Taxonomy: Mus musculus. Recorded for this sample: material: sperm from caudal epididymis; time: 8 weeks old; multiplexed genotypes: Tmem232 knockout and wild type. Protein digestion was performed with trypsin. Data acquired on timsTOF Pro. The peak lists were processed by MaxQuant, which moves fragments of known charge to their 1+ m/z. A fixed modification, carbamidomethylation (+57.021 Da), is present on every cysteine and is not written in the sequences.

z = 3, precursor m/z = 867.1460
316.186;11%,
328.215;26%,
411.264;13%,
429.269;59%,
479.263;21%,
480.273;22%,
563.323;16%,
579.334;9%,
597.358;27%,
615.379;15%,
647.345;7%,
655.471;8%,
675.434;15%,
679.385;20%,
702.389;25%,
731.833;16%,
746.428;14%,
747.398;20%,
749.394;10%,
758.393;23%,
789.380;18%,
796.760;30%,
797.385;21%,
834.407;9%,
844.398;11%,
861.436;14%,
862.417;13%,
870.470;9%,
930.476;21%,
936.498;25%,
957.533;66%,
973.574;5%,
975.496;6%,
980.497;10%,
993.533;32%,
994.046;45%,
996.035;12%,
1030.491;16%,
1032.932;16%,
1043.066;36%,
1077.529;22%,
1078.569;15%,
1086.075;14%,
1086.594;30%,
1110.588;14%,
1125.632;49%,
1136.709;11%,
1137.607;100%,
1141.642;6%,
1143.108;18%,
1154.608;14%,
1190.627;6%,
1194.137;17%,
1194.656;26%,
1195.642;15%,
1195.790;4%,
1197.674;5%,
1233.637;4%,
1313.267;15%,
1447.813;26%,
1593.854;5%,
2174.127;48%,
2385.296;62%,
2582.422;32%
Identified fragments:
747.398 y7
957.533 y9
479.263 y9^2
1125.632 y11
563.323 y11^2
1593.854 y15
936.498 y17^2
1086.075 y20^2
2385.296 y22
429.269 b4
615.379 b6
702.389 b12^2
870.470 b16^2
411.264 b4-H2O
597.358 b6-H2O
Putative peptide: TLITSVLDYFHIAPAPLTSVLGDR (confidence 0.90)
Modified residues: none | Chemical formula: C120H191N29O35 | Theoretical neutral mass: 2598.4057 Da | Intensity explained: 32% | From protein: Collagen alpha-5(VI) chain (Col6a5, A6H584) | Protein's organism: Mus musculus | Order taken from the database: T1-L2, I3-T4, S5-V6, D8-Y9, F10-I12, P14-A15, T18-R24